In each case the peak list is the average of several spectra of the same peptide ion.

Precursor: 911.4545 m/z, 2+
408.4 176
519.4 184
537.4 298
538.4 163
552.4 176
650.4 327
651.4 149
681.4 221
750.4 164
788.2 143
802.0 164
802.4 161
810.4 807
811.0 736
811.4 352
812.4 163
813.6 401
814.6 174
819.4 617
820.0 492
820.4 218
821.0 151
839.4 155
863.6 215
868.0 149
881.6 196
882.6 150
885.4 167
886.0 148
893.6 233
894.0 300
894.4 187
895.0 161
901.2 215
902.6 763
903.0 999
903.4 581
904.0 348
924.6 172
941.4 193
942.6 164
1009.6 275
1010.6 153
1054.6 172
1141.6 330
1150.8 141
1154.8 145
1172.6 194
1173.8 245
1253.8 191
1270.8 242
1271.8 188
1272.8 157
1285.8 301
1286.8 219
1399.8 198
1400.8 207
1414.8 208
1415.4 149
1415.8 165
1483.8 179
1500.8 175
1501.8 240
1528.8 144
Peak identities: y3 +NFK at 408.4, y4 +E at 537.4, y5 +L at 650.4, y6 +Y at 813.6, y7 +Q at 941.4, y8 +L at 1054.6, y9 +S at 1141.6, y10 +E at 1270.8, y11 +E at 1399.8, y12 +T at 1500.8, y13^2 +H at 819.4, b5 at 552.4, b6 +E at 681.4, b8 +SL at 881.6, b9 +Q at 1009.6, b10 +Y at 1172.6, b11 +L at 1285.8, b12 +E at 1414.8, b13 +N at 1528.8, y7-NH3 at 924.6, y10-NH3 at 1253.8, y12-NH3 at 1483.8, b7-H2O at 750.4, b8-H2O at 863.6, b10-H2O at 1154.8, p-H2O^2 at 902.6, y5 M+1 at 651.4, y6 M+1 at 814.6, b9 M+1 at 1010.6, y10 M+1 at 1271.8, b11 M+1 at 1286.8, y11 M+1 at 1400.8
Best hit: LAHTEESLQYLENFK
Probability correct: 99%
PTMs: none
Theoretical neutral mass: 1820.8945 Da
Intensity explained: 47%
Order taken from the database: L1-A2, F14-K15

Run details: Derived from Danio rerio. Ion dissociation was performed by CID. MS2 resolution: low (0.5 m/z tolerance).